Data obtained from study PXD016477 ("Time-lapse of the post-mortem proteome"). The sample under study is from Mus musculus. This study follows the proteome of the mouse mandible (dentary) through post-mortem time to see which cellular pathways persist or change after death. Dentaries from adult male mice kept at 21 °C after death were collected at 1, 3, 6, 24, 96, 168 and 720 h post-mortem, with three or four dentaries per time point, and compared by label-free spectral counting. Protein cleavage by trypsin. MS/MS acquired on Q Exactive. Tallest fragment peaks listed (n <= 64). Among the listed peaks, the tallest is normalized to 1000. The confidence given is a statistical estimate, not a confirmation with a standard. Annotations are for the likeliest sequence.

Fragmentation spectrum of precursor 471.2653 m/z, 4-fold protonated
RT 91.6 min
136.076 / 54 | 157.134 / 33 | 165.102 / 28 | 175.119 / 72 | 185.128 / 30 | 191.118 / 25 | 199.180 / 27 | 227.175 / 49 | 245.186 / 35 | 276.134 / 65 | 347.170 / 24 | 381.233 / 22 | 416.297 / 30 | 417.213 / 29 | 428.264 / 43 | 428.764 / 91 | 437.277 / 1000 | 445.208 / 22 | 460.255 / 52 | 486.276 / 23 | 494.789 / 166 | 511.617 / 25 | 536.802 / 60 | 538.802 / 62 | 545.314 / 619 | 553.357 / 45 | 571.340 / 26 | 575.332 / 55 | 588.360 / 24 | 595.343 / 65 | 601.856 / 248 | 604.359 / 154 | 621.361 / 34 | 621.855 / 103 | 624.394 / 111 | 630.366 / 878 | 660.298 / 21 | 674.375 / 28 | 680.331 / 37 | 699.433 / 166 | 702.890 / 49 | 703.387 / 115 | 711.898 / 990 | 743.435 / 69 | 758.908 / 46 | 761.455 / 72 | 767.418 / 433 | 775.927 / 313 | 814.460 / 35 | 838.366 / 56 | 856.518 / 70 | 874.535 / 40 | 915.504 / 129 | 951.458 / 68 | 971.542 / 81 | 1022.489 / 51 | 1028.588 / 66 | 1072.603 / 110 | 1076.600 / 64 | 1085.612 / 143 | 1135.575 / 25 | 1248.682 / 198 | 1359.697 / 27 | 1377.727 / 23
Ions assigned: [(175.119, "y1 +R"), (416.297, "y3 +LK"), (604.359, "y5 +GM"), (437.277, "y7^2 +LR"), (494.789, "y8^2 +D"), (545.314, "y9^2 +T"), (601.856, "y10^2 +I"), (630.366, "y11^2 +G"), (711.898, "y12^2 +Y"), (775.927, "y13^2 +Q"), (185.128, "b2 +IA"), (460.255, "b4 +FQ"), (743.435, "y6-NH3"), (856.518, "y7-NH3"), (428.764, "y7-NH3^2"), (971.542, "y8-NH3"), (486.276, "y8-NH3^2"), (536.802, "y9-NH3^2"), (621.361, "y11-H2O^2"), (621.855, "y11-NH3^2"), (702.890, "y12-H2O^2"), (703.387, "y12-NH3^2"), (767.418, "y13-NH3^2"), (157.134, "a2"), (276.134, "internal-FQ"), (347.170, "internal-AFQ"), (136.076, "Imm-Y")]
Leading candidate: IAFQYGITDLRGMLKR
How sure: 99%
Elemental formula: C85H140N24O22S
Share of listed intensity explained: 74%
Backbone bonds with an ion: 11 of 15
Measured neutral mass: 1881.032 Da
Residues the ladder does not order: I1-A2, L10-R11, G12-M13, L14-K15